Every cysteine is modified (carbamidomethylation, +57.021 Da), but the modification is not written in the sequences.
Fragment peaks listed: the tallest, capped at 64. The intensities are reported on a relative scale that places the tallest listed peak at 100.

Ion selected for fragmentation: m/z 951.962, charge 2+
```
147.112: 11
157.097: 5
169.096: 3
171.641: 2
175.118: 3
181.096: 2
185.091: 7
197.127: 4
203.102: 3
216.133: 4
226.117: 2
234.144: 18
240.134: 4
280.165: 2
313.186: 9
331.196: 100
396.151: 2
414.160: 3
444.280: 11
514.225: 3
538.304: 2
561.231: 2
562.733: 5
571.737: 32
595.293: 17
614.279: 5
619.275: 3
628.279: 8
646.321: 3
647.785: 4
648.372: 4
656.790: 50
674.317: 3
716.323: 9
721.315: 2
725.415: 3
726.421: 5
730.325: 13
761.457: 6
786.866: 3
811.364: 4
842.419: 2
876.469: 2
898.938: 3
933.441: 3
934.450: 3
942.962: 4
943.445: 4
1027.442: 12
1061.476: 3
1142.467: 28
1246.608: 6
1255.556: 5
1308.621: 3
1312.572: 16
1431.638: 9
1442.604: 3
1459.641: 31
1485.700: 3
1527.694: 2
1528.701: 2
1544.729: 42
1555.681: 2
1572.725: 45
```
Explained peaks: y1 (147.112), y2 (234.144), y3 (331.196), y4 (444.280), y6 (648.372), y7 (761.457), y12 (1308.621), b5 (595.293), b7 (811.364), b9 (1027.442), b9++ (514.225), b10 (1142.467), b10++ (571.737), b11 (1255.556), b11++ (628.279), b12 (1312.572), b12++ (656.790), b13 (1459.641), b13++ (730.325), b14 (1572.725), b14++ (786.866), y2-H2O (216.133), y3-H2O (313.186), b10-H2O++ (562.733), b11-H2O++ (619.275), b12-H2O++ (647.785), b13-NH3 (1442.604), b13-H2O++ (721.315), a13 (1431.638), a14 (1544.729), precursor-H2O++ (942.962), precursor-NH3++ (943.445), internal-PS-CO (157.097), internal-PS (185.091)
Peptide: RVHSDSETDDIGFIPSK
Conf.: firm, 99%
PTMs: none | Calculated mass: 1901.9119 Da | Matched intensity: 85% | Protein: Disks large homolog 4 (Dlg4, Q62108) | Residues whose order the peaks leave open: R1-D5, S6-E7, T8-D9

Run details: The sample was sourced from Mus musculus. Experimental condition: genotype: wild type. Proteolytic enzyme: trypsin. The measurements used Q Exactive Plus as the mass spectrometer and HCD for fragmentation.